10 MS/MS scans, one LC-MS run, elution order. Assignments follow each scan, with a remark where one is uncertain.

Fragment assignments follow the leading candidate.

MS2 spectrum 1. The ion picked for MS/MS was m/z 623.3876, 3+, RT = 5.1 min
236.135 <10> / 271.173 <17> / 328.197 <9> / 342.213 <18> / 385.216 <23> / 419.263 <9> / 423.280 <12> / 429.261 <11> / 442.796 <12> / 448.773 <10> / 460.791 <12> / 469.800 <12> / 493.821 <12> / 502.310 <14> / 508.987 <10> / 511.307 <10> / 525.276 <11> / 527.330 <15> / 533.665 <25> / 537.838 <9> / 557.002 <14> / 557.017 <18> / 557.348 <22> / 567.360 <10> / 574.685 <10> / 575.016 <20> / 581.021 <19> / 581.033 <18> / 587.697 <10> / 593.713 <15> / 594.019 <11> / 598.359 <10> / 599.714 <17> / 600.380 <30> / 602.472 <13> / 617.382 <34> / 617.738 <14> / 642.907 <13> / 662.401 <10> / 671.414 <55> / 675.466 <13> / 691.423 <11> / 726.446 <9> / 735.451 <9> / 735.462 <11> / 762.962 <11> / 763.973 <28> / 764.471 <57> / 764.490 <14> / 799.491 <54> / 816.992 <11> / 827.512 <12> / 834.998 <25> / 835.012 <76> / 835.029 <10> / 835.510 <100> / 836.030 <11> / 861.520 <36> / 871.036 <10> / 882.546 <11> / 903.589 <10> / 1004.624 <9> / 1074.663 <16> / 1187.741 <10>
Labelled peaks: y4 = 419.263 | y8(2+) = 423.280 | y10(2+) = 502.310 | y11 = 1074.663 | y11(2+) = 537.838 | y12 = 1187.741 | y13(2+) = 642.907 | y14(2+) = 671.414 | y15(2+) = 735.462 | y16(2+) = 763.973 | y17(2+) = 799.491 | y18(2+) = 835.012 | b3 = 271.173 | b4 = 342.213 | b6 = 527.330 | b19(2+) = 861.520 | y9-18(2+) = 442.796 | y14-18(2+) = 662.401 | y15-18(2+) = 726.446 | prec-18(3+) = 617.382 | int KAAG = 328.197 | y18(2+) iso1 = 835.510
Match: AKAAGKGPLATGGIKKSGKK [high]
Protein's organism: Mus musculus

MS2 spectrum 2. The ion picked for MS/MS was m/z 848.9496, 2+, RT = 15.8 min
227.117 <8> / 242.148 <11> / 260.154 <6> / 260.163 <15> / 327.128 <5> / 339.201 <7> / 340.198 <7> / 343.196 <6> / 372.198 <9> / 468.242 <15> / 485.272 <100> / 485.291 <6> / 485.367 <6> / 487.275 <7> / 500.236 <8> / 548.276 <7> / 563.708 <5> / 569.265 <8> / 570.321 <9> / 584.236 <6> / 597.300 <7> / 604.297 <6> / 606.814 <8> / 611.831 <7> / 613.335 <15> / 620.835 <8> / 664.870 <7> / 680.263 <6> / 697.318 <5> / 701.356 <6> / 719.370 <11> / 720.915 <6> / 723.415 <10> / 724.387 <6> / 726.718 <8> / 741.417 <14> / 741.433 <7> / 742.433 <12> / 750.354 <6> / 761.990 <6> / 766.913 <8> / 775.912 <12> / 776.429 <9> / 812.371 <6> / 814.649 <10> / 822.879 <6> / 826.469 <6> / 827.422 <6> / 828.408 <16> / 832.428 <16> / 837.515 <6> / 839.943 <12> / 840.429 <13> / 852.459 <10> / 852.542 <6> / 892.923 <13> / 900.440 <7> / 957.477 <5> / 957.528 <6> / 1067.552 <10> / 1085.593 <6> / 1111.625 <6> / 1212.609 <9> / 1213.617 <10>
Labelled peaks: y2 = 260.163 | y4 = 485.272 | y5 = 613.335 | y6 = 741.433 | b2 = 242.148 | b4 = 500.236 | b7 = 828.408 | b10 = 1212.609 | b10(2+) = 606.814 | b12(2+) = 719.370 | b13(2+) = 775.912 | y4-17 = 468.242 | y6-17 = 724.387 | y7-17 = 852.459 | b5-18 = 569.265 | b6-18 = 697.318 | b9-17 = 1067.552 | b13-18(2+) = 766.913 | a3 = 343.196 | prec-18(2+) = 839.943 | prec-17(2+) = 840.429 | int PQL = 339.201 | b10 iso1 = 1213.617
Match: LQEESQLQKQPQLQ [high]
Protein's organism: Mus musculus

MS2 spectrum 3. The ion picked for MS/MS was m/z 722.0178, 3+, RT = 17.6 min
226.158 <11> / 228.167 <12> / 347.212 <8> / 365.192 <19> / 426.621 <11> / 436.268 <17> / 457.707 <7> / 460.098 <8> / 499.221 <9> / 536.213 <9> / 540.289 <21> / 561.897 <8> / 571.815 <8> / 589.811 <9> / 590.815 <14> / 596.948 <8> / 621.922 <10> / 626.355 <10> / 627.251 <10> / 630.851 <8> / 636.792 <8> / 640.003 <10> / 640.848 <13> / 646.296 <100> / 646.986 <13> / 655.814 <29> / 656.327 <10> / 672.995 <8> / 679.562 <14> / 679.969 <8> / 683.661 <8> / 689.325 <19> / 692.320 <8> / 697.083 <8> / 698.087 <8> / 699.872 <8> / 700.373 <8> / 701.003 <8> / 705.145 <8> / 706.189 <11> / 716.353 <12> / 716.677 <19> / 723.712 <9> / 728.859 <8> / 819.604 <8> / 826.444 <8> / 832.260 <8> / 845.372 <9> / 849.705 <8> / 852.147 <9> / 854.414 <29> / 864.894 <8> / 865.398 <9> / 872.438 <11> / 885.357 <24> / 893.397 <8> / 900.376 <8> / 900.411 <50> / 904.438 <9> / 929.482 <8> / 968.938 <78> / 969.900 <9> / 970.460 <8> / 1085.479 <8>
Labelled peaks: y4 = 536.213 | y6 = 885.357 | y8 = 1085.479 | y10(2+) = 655.814 | y14(2+) = 864.894 | y15(2+) = 900.411 | y16(2+) = 968.938 | y16(3+) = 646.296 | b2 = 228.167 | b4 = 436.268 | b8 = 854.414 | b10(2+) = 540.289 | b11(2+) = 590.815 | b15(2+) = 872.438 | prec-17(3+) = 716.353 | y14(2+) iso1 = 865.398
Match: VKHASMAEPKTVYWDRDM [high]
Protein's organism: Mus musculus

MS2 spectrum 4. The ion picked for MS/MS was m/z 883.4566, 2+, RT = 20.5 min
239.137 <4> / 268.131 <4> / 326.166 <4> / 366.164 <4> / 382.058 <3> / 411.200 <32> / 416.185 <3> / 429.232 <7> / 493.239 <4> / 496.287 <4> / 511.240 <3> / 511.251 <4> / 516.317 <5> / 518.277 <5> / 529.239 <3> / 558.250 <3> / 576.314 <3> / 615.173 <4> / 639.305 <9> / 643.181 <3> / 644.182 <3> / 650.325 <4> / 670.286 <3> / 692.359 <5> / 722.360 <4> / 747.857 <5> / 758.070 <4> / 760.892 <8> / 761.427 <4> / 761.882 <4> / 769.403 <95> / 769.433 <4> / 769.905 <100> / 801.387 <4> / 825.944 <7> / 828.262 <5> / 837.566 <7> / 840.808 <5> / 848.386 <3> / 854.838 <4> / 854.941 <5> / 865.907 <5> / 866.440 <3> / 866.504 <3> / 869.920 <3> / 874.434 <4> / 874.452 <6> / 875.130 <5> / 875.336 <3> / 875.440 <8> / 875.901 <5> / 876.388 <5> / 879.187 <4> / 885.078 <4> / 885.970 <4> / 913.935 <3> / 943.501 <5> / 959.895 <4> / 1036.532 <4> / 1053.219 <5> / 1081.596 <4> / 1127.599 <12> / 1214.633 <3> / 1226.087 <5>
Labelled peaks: y4 = 516.317 | y10 = 1127.599 | y12(2+) = 692.359 | y14(2+) = 769.403 | y15(2+) = 825.944 | b3 = 326.166 | b5 = 511.251 | b6 = 639.305 | y14-17(2+) = 760.892 | b5-18 = 493.239 | prec-18(2+) = 874.452 | int PGQQ = 411.200 | y14(2+) iso1 = 769.905
Match: DLPGQQPVSEQAQQKL [fairly high]
Protein's organism: Mus musculus

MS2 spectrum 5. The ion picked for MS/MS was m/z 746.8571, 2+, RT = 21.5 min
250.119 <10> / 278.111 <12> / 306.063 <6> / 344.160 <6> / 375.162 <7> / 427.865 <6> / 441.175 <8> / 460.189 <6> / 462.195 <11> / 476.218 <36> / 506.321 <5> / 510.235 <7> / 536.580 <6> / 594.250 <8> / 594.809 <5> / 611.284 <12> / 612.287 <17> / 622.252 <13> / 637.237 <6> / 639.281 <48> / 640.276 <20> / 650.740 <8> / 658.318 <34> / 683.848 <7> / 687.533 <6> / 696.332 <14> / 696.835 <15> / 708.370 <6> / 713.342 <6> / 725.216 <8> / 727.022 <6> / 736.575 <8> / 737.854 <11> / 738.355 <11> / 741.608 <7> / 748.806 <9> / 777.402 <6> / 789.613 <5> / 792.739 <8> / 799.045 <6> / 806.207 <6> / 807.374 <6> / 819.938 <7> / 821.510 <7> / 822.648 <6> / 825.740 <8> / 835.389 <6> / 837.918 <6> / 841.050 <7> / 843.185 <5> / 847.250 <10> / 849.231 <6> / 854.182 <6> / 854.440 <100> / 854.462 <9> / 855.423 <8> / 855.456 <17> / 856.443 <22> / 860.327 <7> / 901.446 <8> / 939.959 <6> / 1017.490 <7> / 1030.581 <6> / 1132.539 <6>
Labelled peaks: y4 = 462.195 | y6 = 658.318 | y8 = 854.440 | y9 = 1017.490 | y12(2+) = 696.332 | b4 = 476.218 | b5 = 639.281 | b7 = 835.389 | b3-18 = 344.160 | b5-17 = 622.252 | a5 = 611.284 | prec-18(2+) = 737.854 | prec-17(2+) = 738.355 | int YNY = 441.175 | y12(2+) iso1 = 696.835
Match: TPYNYPVPVRDDG [fairly high]
Protein's organism: Mus musculus

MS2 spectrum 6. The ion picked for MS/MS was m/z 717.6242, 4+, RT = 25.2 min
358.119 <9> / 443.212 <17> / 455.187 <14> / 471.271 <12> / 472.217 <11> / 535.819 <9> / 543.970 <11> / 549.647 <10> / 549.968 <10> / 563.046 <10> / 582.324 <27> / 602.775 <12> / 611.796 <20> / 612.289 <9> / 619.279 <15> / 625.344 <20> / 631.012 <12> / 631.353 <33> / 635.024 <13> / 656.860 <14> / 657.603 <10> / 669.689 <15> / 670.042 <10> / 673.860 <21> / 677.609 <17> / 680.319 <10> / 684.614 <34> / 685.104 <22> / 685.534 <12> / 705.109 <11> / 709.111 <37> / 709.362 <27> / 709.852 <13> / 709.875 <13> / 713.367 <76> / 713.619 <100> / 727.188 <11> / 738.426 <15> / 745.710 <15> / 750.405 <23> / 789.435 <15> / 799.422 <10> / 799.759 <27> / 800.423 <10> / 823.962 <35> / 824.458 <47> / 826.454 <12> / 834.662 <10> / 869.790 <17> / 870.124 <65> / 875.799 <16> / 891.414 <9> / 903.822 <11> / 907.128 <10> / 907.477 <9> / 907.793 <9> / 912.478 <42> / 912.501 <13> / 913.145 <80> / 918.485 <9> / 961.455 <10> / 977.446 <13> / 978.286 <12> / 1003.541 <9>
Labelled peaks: y4 = 472.217 | y5 = 619.279 | y8 = 977.446 | y20(3+) = 799.759 | y22(3+) = 875.799 | b3 = 358.119 | b8(2+) = 471.271 | b11(2+) = 673.860 | b14(2+) = 823.962 | b14(3+) = 549.647 | b16(3+) = 631.012 | b17(2+) = 1003.541 | b19(3+) = 750.405 | b20(3+) = 799.422 | b22(3+) = 869.790 | b23(3+) = 912.478 | y4-17 = 455.187 | y10-17(2+) = 602.775 | y15-17(2+) = 891.414 | prec-17(4+) = 713.367 | prec-17(4+) iso1 = 713.619 | b14(2+) iso1 = 824.458
Match: [Acetyl]-AEDIKTKIKNYKTAPFDSRFPNQN [high]
Protein's organism: Mus musculus

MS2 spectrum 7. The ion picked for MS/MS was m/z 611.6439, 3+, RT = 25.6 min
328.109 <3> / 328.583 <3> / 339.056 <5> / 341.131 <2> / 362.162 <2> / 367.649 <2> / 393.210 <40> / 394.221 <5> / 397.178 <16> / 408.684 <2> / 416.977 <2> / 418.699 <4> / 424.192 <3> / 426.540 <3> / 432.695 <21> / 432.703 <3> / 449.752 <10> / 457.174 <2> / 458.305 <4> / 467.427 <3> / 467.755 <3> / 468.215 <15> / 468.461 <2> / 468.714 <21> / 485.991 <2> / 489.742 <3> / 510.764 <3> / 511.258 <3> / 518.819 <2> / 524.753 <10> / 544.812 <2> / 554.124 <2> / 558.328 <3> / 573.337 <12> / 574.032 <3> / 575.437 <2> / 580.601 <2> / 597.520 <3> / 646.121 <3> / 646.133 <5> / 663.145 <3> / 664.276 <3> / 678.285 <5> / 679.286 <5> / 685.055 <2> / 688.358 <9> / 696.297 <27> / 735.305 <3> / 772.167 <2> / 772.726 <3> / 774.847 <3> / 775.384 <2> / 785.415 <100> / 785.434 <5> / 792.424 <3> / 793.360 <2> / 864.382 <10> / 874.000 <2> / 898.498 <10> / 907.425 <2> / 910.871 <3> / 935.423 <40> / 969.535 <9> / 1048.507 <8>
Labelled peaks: y4 = 458.305 | y5 = 573.337 | y6 = 688.358 | y7 = 785.415 | y7(2+) = 393.210 | y8 = 898.498 | y8(2+) = 449.752 | y9 = 969.535 | b7 = 696.297 | b8(2+) = 397.178 | b9 = 864.382 | b9(2+) = 432.695 | b10 = 935.423 | b10(2+) = 468.215 | b11 = 1048.507 | b11(2+) = 524.753 | b7-18 = 678.285 | a10 = 907.425
Match: LSHGDADPAALPDDVALR [fairly high]
Protein's organism: Mus musculus

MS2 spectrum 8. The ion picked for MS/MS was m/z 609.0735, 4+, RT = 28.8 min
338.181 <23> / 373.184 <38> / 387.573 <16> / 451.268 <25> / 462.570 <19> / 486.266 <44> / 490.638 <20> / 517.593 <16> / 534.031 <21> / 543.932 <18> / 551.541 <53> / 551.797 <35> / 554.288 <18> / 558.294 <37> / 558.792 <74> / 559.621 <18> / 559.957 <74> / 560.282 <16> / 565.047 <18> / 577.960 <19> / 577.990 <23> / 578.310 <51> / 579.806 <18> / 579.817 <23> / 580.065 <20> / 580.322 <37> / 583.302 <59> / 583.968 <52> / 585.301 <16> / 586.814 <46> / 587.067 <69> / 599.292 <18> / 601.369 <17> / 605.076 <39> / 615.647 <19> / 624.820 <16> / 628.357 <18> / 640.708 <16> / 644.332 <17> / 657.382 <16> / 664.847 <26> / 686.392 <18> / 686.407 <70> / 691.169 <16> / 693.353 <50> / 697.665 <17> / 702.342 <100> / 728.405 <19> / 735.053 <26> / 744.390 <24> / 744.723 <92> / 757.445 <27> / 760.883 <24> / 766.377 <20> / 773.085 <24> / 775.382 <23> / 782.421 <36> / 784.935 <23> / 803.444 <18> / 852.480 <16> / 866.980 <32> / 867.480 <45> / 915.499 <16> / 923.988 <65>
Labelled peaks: y6 = 686.407 | y7 = 757.445 | y12(2+) = 728.405 | y13(2+) = 784.935 | y14(3+) = 577.990 | y15(2+) = 923.988 | b3 = 373.184 | b4 = 486.266 | b6 = 702.342 | b10(2+) = 624.820 | b11(2+) = 693.353 | b11(3+) = 462.570 | b13(3+) = 559.621 | b14(3+) = 583.302 | b15(3+) = 615.647 | b18(3+) = 744.390 | b12-17(2+) = 766.377
Match: RTDLTDYLNRHYKAPRMVLA [high]
Protein's organism: Mus musculus

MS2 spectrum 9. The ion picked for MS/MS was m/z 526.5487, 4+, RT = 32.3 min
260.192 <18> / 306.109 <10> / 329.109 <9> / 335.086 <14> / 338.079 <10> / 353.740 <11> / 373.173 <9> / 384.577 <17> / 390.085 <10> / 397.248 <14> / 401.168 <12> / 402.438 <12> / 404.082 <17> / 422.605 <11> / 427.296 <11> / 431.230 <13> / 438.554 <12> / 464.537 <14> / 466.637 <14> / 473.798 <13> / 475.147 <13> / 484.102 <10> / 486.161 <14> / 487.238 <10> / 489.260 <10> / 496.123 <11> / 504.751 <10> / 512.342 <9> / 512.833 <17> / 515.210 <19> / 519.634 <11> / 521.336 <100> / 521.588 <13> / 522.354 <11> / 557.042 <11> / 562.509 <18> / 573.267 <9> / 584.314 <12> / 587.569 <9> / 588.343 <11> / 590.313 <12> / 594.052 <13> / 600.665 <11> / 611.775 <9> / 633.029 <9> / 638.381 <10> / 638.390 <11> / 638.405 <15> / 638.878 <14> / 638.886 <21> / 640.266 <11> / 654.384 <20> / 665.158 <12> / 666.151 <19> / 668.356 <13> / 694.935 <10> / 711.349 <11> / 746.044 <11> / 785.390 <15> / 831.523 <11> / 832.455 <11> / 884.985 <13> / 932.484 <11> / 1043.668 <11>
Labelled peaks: y2 = 260.192 | y7 = 831.523 | y9(2+) = 521.336 | y11(2+) = 638.390 | y12(2+) = 694.935 | y9-17(2+) = 512.833
Match: VTVQDGDLSFPLESVKKLK [fairly high]
Protein's organism: Mus musculus

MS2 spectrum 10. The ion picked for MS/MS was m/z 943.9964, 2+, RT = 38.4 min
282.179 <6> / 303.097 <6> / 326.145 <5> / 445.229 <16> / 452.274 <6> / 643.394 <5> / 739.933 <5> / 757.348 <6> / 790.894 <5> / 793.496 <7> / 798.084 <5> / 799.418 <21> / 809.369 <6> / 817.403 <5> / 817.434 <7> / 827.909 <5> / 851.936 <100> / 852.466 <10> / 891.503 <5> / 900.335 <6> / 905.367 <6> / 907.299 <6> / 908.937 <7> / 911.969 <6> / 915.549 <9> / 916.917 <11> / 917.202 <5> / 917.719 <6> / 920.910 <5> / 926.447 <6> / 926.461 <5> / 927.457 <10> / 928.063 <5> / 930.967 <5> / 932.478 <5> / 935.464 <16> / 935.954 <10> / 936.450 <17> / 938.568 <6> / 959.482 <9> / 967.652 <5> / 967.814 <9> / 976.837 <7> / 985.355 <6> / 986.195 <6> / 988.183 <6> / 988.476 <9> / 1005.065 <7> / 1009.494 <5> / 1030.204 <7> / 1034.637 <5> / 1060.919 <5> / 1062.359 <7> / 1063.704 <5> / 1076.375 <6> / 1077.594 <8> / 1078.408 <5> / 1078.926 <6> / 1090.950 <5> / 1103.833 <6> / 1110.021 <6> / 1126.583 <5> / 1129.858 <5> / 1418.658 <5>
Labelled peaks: y4 = 445.229 | y15(2+) = 851.936 | b3 = 282.179
Match: ALPPDGNLYPKLYPELS [low]; else SNGTEDSRRQLPRKRS [very low]

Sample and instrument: Derived from Mus musculus. The sample: material: kidney; extract: endogenous peptide extract. No protease was used to prepare these peptides. The mass spectrometer was timsTOF HT.